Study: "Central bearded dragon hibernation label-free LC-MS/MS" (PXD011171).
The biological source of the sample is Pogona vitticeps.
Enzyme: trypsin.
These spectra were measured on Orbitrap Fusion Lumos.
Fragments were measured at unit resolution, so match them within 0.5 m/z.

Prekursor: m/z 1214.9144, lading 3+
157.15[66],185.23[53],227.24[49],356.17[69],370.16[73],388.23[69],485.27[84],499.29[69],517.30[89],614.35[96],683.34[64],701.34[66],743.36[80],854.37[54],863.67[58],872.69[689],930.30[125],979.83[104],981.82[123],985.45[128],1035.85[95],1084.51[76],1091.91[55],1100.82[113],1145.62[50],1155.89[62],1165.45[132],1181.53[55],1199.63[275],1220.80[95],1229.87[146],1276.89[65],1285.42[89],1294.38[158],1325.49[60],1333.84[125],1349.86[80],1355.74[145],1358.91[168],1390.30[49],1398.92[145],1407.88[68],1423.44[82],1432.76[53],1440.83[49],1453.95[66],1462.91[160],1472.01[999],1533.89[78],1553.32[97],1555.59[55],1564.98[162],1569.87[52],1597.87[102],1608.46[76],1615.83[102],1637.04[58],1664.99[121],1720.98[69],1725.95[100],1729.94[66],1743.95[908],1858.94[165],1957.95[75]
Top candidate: ALEGGSGEPEEEEEELVDPLTVIREEC[Carbamidomethyl]EKLEK
How sure: 99%
PTMs: carbamidomethylation on C27; Monoisotopic mass: 3641.7142 Da; Explained intensity: 69%; Bond coverage: 19 of 31; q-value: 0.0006; From protein: Cytochrome b-c1 complex subunit 6 (UQCRH, A0ABM5G7Q4); Residues: 8-39; Taxon: Pogona vitticeps; Order not shown by the fragments: A1-L2, E3-G4, G7-E8, P19-L20, I23-E28, K29-K32
What each peak is: 517.30 (y4), 1333.84 (y10), 1432.76 (y11), 1533.89 (y12), 1743.95 (y14), 872.69 (y14++), 1858.94 (y15), 930.30 (y15++), 1957.95 (y16), 979.83 (y16++), 1035.85 (y17++), 1100.82 (y18++), 1165.45 (y19++), 1229.87 (y20++), 1294.38 (y21++), 1358.91 (y22++), 1423.44 (y23++), 1472.01 (y24++), 981.82 (y24+++), 1564.98 (y26++), 1608.46 (y27++), 1637.04 (y28++), 1729.94 (y30++), 185.23 (b2), 701.34 (b8), 499.29 (y4-H2O), 1725.95 (y14-H2O), 1285.42 (y21-H2O++), 1349.86 (y22-H2O++), 1462.91 (y24-H2O++), 1720.98 (y30-H2O++), 683.34 (b8-H2O), 157.15 (a2), 1220.80 (y9 or y20-H2O++)